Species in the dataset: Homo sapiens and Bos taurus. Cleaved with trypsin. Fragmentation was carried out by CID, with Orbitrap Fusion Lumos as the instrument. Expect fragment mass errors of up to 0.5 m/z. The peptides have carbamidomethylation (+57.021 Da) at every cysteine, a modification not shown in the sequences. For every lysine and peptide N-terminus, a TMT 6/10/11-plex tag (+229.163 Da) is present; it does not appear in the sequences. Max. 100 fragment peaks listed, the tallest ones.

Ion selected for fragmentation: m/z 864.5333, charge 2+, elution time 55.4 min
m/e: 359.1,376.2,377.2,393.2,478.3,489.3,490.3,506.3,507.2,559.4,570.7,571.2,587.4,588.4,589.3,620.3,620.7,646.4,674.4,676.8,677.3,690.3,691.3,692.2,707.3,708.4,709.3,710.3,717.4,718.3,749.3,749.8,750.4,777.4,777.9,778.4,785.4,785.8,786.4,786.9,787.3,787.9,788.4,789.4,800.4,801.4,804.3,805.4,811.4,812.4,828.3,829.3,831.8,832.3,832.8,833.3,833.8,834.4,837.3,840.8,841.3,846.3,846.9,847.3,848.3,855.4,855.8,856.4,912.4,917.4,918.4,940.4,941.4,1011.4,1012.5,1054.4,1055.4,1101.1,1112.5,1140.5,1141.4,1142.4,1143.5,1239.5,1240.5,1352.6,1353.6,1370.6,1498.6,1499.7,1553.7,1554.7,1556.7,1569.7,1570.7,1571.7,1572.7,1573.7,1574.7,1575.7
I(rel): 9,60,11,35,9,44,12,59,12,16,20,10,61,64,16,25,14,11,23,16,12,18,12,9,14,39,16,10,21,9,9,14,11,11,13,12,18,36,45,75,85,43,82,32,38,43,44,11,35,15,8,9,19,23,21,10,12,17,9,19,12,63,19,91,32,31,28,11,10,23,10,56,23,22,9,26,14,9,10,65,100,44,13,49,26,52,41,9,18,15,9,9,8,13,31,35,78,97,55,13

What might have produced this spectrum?
* KSHEAEVLK (confidence 99%)

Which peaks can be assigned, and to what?
1141.4 = y(8) | 788.4 = y(5) | 1140.5 = b(6) | 588.4 = y(3) | 587.4 = b(1) | 376.2 = y(1) | 506.3 = b(5)(2+) | 940.4 = b(4) | 1352.6 = b(8) | 1239.5 = b(7) | 1142.4 = y(8) 13C | 489.3 = y(2) | 1353.6 = b(8) 13C | 811.4 = b(3) | 789.4 = y(5) 13C | 855.4 = precursor-H2O(2+) | 1054.4 = y(7) | 1240.5 = b(7) 13C | 917.4 = y(6) | 941.4 = b(4) 13C | 674.4 = b(2) | 1011.4 = b(5) | 717.4 = y(4) | 589.3 = y(3) 13C | 559.4 = a(1) | 812.4 = b(3) 13C | 1055.4 = y(7) 13C | 490.3 = y(2) 13C | 377.2 = y(1) 13C | 646.4 = a(2) | 918.4 = y(6) 13C | 359.1 = y(4)(2+) or y(1)-NH3 | 1012.5 = b(5) 13C | 718.3 = y(4) 13C

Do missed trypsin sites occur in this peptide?
The count is 1, after K1.

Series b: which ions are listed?
b1, b2, b3, b4, b5, b6, b7 and b8.

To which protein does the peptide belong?
Stathmin (STMN1, P16949, Homo sapiens), residues 62 to 70 (shared; other genes: 3).